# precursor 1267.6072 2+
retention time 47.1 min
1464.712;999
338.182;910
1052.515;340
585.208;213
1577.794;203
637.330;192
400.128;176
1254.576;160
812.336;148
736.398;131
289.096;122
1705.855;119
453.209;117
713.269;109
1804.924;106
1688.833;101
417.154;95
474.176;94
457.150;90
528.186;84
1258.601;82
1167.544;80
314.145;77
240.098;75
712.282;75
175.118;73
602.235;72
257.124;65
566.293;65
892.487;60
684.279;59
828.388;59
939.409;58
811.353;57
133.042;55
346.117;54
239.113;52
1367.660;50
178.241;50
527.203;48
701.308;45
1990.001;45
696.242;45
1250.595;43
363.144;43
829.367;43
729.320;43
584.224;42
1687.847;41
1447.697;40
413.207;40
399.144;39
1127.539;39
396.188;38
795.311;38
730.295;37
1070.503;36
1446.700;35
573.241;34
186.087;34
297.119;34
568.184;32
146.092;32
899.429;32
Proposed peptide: QQC[+57.0215]QGQVQLPLSDC[+57.0215]GVVALDYR - 0.99
PTMs: carbamidomethylation on C3 and carbamidomethylation on C14
Calculated monoisotopic mass: 2533.2053 Da
Error: -2.2 ppm
Intensity explained: 87%
Cleavages seen: 18 of 21
Source protein: Phosphoribosylformylglycinamidine synthase (purL, A0A2G8IAN7)
Residues: 619-640
Observed mass: 2533.200 Da
Fragment ions:
mz,ion
133.04,imm(C(cam))
175.12,y(1)
186.09,internal-QG
239.11,b(2)-H2O
240.10,b(2)-NH3
257.12,b(2)
289.10,internal-QC[+57.0215]
314.15,internal-QGQ
338.18,y(2)
346.12,internal-C[+57.0215]QG
399.14,b(3)-H2O
400.13,b(3)-NH3
417.15,b(3)
453.21,y(3)
474.18,internal-QC[+57.0215]QG
527.20,b(4)-H2O
528.19,b(4)-NH3
566.29,y(4)
584.22,b(5)-H2O
585.21,b(5)-NH3
602.24,b(5)
637.33,y(5)
712.28,b(6)-H2O
713.27,b(6)-NH3
730.30,b(6)
736.40,y(6)
811.35,b(7)-H2O
812.34,b(7)-NH3
829.37,b(7)
892.49,y(8)
939.41,b(8)-H2O
1052.52,y(9)
1070.50,b(9)
1254.58,y(11)
1258.60,precursor-H2O++
1367.66,b(12)
1446.70,y(13)-H2O
1447.70,y(13)-NH3
1464.71,y(13)
1577.79,y(14)
1687.85,y(15)-H2O
1688.83,y(15)-NH3
1705.86,y(15)
1804.92,y(16)
1990.00,y(18)

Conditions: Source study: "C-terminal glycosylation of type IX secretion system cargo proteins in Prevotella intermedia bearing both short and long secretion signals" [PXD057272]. Organism of origin: Prevotella intermedia ATCC 25611 = DSM 20706. Sample details: strain: ATCC 25611; medium: brain-heart infusion and tryptic soy broth with hemin, vitamin K and cysteine; time: 24 h growth. Proteolysis: trypsin. Instrument: Orbitrap Fusion Lumos.